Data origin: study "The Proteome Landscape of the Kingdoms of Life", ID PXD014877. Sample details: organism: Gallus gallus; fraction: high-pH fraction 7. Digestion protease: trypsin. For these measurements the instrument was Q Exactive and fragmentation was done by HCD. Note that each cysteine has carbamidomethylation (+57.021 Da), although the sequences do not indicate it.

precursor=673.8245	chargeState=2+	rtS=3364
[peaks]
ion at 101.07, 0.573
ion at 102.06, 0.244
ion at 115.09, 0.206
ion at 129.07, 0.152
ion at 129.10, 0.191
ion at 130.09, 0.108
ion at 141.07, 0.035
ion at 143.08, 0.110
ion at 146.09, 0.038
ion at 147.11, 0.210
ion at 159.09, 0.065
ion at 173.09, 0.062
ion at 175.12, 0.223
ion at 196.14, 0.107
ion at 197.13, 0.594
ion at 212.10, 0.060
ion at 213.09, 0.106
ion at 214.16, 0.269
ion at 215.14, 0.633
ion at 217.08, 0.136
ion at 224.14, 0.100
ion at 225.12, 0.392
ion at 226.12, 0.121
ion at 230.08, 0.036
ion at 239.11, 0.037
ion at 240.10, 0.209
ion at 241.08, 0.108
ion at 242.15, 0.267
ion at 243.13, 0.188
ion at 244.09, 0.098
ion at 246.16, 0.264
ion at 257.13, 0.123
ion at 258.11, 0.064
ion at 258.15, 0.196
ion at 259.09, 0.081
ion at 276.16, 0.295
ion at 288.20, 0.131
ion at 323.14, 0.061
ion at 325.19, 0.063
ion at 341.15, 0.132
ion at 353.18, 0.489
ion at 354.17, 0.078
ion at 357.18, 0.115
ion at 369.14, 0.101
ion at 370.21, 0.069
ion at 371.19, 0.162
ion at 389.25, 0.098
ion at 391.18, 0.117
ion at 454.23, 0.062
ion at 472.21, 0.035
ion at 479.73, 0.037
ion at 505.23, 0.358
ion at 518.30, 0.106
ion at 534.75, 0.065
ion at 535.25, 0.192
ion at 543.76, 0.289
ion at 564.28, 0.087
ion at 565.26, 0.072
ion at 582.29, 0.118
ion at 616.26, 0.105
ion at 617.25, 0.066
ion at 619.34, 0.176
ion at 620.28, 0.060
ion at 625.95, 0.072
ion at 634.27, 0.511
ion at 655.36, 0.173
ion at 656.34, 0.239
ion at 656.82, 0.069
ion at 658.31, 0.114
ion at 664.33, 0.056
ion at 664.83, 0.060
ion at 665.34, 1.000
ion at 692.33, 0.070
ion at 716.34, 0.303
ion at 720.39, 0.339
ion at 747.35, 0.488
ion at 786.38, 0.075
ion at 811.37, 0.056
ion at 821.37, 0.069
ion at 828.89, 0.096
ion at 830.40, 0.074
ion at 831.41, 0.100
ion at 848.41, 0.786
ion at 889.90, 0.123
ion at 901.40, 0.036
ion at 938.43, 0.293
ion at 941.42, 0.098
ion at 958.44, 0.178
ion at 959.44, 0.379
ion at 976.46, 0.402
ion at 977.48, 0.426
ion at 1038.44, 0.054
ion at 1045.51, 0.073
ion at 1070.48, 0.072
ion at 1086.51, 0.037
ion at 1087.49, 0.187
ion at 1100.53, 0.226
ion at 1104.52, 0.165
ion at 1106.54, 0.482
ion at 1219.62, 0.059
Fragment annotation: y_1 +K = 147.11; y_2 +E = 276.16; y_3 +D = 391.18; y_4 +N = 505.23; y_5 +E = 634.27; y_6 +L = 747.35; y_7 +T = 848.41; y_8 +Q = 976.46; y_9 +Q = 1104.52; b_2 +EL = 243.13; b_3 +Q = 371.19; y_1-H2O = 129.10; y_1-NH3 = 130.09; y_2-H2O = 258.15; y_5-H2O = 616.26; y_5-NH3 = 617.25; y_8-H2O = 958.44; y_8-NH3 = 959.44; y_8-H2O^2 = 479.73; y_9-H2O = 1086.51; y_9-NH3 = 1087.49; y_9-H2O^2 = 543.76; b_2-H2O = 225.12; b_3-H2O = 353.18; b_5-H2O = 582.29; a_1 = 102.06; a_2 = 215.14; LQ-CO internal = 214.16; ND internal = 230.08; LQ internal = 242.15; EN internal = 244.09; QQ internal = 257.13; LEN internal = 357.18; LQQ internal = 370.21; LEND internal = 472.21; immonium Q = 101.07
Proposed sequence: ELQQTLENDEK [99%]
Mods: none | Elemental formula: C55H91N15O24 | Calculated monoisotopic mass: 1345.6361 Da | Precursor error: -1.3 ppm | Intensity explained: 49% | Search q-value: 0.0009 | Order not fixed by the main ion series: E1-L2